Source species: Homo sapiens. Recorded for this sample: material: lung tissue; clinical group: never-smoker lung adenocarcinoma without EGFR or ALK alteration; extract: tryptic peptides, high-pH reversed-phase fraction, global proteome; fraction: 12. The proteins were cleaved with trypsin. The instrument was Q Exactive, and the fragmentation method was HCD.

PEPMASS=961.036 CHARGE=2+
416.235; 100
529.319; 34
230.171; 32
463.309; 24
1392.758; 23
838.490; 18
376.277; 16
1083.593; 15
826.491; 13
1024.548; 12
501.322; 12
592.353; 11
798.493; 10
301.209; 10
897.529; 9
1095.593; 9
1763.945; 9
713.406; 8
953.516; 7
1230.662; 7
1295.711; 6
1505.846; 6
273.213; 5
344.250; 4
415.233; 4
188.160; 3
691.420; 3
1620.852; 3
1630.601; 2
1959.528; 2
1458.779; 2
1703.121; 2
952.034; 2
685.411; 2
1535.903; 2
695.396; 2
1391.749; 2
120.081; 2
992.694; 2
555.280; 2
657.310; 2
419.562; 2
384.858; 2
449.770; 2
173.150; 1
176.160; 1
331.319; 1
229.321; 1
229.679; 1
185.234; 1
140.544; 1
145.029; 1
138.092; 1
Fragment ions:
  376.277 y1 +K(tmt)
  463.309 y2 +S
  592.353 y3 +E
  691.420 y4 +V
  838.490 y5 +F
  953.516 y6 +D
  1024.548 y7 +A
  1095.593 y8 +A
  1295.711 y10 +SL
  1392.758 y11 +P
  1505.846 y12 +L
  301.209 b1 +(tmt)-A
  416.235 b2 +D
  529.319 b3 +L
  713.406 b5 +PS
  826.491 b6 +L
  897.529 b7 +A
  1083.593 b9 +AD
  1230.662 b10 +F
  1458.779 b12 +VE
  695.396 b5-H2O
  273.213 a1
  501.322 a3
  685.411 a5
  798.493 a6
  952.034 precursor-H2O²⁺
  555.280 PSLAAD internal
  120.081 F immonium
  230.171 whole tag
Possible sequences:
  (tmt)-ADLPSLAADFVESK(tmt), almost certain, 99%
Mods: a TMT 6/10/11-plex tag on the N-terminus and a TMT 6/10/11-plex tag on K14
Formula: C81[13C]8H143N17[15N]2O27
Monoisotopic mass: 1920.0610 Da
Bonds covered: 13 of 13
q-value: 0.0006
From protein: Albumin (ALB, P02768)
Protein positions: 324-337
Measured neutral mass: 1920.057 Da
Cleavage: one end was not made by the enzyme
Order not shown by the fragments: none